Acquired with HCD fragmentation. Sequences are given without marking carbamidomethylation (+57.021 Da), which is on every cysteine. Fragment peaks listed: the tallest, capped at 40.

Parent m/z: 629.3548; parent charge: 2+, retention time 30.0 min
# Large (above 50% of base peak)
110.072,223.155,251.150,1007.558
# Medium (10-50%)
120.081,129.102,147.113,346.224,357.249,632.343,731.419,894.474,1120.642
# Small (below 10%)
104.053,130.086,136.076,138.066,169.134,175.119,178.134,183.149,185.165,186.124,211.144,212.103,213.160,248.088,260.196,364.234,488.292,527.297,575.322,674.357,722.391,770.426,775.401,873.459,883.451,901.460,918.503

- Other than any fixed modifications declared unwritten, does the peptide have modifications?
  Nope.

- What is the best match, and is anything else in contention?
  HILYVGSMPLK (prob. 0.99)

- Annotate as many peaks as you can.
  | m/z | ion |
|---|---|
| 104.05 | imm M |
| 110.07 | imm H |
| 129.10 | y1-H2O |
| 130.09 | y1-NH3 |
| 136.08 | imm Y |
| 147.11 | y1 |
| 183.15 | int PL-CO |
| 211.14 | int PL |
| 223.16 | a2 |
| 251.15 | b2 |
| 260.20 | y2 |
| 346.22 | b3-H2O |
| 357.25 | y3 |
| 364.23 | b3 |
| 488.29 | y4 |
| 527.30 | b4 |
| 575.32 | y5 |
| 632.34 | y6 |
| 731.42 | y7 |
| 770.43 | b7 |
| 873.46 | a8 |
| 883.45 | b8-H2O |
| 894.47 | y8 |
| 901.46 | b8 |
| 1007.56 | y9 |
| 1120.64 | y10 |

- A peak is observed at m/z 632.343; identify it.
  The peak at m/z 632.343 is the ion y6, which here means the last 6 residues (GSMPLK), charge 1+.

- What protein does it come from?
  Exosome complex component CSL4 (EXOSC1, Q9Y3B2), residues 86 to 96.